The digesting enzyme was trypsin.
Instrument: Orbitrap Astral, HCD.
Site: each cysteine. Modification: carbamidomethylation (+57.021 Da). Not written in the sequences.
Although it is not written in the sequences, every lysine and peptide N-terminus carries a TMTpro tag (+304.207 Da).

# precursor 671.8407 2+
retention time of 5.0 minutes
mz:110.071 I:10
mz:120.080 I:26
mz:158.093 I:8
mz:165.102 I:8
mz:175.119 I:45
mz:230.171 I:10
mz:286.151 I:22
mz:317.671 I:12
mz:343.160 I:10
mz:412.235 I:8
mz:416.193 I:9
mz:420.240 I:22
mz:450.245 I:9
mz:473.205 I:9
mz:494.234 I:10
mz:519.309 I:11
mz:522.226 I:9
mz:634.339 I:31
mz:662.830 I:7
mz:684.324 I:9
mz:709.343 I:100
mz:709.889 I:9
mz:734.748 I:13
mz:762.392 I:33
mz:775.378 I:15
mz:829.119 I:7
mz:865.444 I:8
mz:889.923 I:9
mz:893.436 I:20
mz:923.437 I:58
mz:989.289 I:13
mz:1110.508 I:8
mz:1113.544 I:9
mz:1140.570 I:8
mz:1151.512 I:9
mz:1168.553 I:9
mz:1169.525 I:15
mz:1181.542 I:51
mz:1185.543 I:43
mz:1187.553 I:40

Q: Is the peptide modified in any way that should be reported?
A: No reportable modification.

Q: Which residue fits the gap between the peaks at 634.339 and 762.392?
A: The spacing comes out at 128.053. That corresponds to glutamine (Q), residue mass 128.059.

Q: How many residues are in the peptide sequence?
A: It contains 8 residues.

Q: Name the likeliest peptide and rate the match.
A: DVDQMFQR, probability 99%

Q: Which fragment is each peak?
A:
ion	m/z
immonium F	120.08
y1-NH3	158.09
y1	175.12
y2-NH3	286.15
int(VDQ)	343.16
b1	420.24
y3	450.25
b2	519.31
b3	634.34
p-H2O²⁺	662.83
y5	709.34
b4	762.39
a5	865.44
b5	893.44
y7	923.44
a7	1140.57
b7	1168.55